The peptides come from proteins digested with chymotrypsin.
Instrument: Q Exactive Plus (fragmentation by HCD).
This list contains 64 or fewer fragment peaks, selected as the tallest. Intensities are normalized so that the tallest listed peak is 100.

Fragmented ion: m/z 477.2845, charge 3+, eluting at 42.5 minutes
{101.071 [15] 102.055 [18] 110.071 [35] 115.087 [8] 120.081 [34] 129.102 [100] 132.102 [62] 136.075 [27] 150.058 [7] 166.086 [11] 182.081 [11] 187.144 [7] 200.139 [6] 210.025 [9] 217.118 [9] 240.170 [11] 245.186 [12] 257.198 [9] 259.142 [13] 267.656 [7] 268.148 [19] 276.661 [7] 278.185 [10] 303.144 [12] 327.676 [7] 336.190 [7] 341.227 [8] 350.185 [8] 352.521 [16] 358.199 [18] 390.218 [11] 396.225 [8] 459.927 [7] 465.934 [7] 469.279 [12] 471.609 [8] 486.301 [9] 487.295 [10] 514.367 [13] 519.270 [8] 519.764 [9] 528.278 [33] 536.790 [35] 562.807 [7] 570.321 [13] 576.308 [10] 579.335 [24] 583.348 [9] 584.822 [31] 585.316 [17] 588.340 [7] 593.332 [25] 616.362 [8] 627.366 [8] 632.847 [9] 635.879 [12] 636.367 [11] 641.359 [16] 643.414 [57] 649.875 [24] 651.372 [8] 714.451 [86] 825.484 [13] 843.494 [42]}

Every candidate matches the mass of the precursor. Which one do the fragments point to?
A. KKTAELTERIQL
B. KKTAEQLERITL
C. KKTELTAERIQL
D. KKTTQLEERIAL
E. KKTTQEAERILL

E. Looking at matched b and y ions, we get 5 for A, 5 for B, 6 for C, 6 for D and 12 for E.

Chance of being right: 99%
Interpreted peaks:
m/z 101.071: immonium Q
m/z 102.055: immonium E
m/z 129.102: b2++
m/z 132.102: y1
m/z 240.170: b2-NH3
m/z 245.186: y2
m/z 257.198: b2
m/z 350.185: b6-NH3++
m/z 471.609: p-NH3+++
m/z 514.367: y4
m/z 528.278: b9-NH3++
m/z 536.790: b9++
m/z 570.321: b5-NH3
m/z 584.822: b10-NH3++
m/z 593.332: b10++
m/z 641.359: b11-NH3++
m/z 643.414: y5
m/z 649.875: b11++
m/z 651.372: y11++
m/z 714.451: y6
m/z 825.484: y7-H2O
m/z 843.494: y7